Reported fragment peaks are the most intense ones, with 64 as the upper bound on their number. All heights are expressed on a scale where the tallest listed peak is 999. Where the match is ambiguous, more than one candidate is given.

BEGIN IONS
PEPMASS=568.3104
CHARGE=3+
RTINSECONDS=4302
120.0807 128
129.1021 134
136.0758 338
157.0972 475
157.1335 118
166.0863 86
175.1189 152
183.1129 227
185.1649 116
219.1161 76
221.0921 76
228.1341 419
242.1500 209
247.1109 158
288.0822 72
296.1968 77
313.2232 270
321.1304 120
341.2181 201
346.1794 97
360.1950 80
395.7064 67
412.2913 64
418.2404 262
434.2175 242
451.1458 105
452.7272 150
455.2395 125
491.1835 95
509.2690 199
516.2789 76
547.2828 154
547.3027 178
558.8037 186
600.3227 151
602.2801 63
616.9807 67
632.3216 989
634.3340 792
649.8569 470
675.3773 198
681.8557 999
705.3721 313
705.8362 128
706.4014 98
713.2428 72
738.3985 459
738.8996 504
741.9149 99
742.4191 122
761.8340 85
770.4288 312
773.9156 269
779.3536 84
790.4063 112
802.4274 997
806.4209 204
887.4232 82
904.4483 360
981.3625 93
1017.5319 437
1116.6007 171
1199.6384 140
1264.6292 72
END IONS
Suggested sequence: VGALVM[+15.9949]VLNDKEAATR
Certainty: firm, 99%
Molecular formula: C72H127N21O24S
Theoretical neutral mass: 1701.9084 Da
Error: +0.6 ppm
Cleavages seen: 13 of 15
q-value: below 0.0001
Protein: Aspartate aminotransferase (CHLRE_02g097900v5, A8I263)
Protein positions: 284-299
Neutral mass: 1701.909 Da
Order not fixed by the main ion series: A13-T15
Peak assignments: y12²⁺ (681.8557), y15²⁺ (802.4274), y11²⁺ (632.3216), b12-H2O²⁺ (634.3340), y13²⁺ 13C (738.8996), b2 (157.0972), y12-CH4SO²⁺ (649.8569), y13²⁺ (738.3985), y9 (1017.5319), b3 (228.1341), y8 (904.4483), b14-H2O²⁺ (705.3721), y15-CH4SO²⁺ (770.4288), a4 (313.2232), y14²⁺ (773.9156), y4 (418.2404), int GAL (242.1500), b4 (341.2181), y9²⁺ (509.2690), y6 (675.3773), y10²⁺ (558.8037), y10 (1116.6007), int VM[+15.9949] (247.1109), y5 (547.2828), y1 (175.1189), y11-CH4SO²⁺ (600.3227), y8²⁺ (452.7272), y11-CH4SO (1199.6384), a2 (129.1021), y14-CH4SO²⁺ 13C (742.4191), y7 (790.4063), y14-CH4SO²⁺ (741.9149), y13-CH4SO²⁺ (706.4014), int VM[+15.9949]V (346.1794), y8-NH3 (887.4232), int LVM[+15.9949] (360.1950), y14³⁺ (516.2789), int VM[+15.9949]-CO (219.1161), y7²⁺ (395.7064)

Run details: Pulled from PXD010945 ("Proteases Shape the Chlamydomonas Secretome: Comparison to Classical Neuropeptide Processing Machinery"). Sampled organism(s): Chlamydomonas reinhardtii. The sample: material: soluble secretome of mating gametes; extract: SDS-PAGE gel slice, tryptic digest. The digestion used trypsin. Run on Orbitrap Fusion.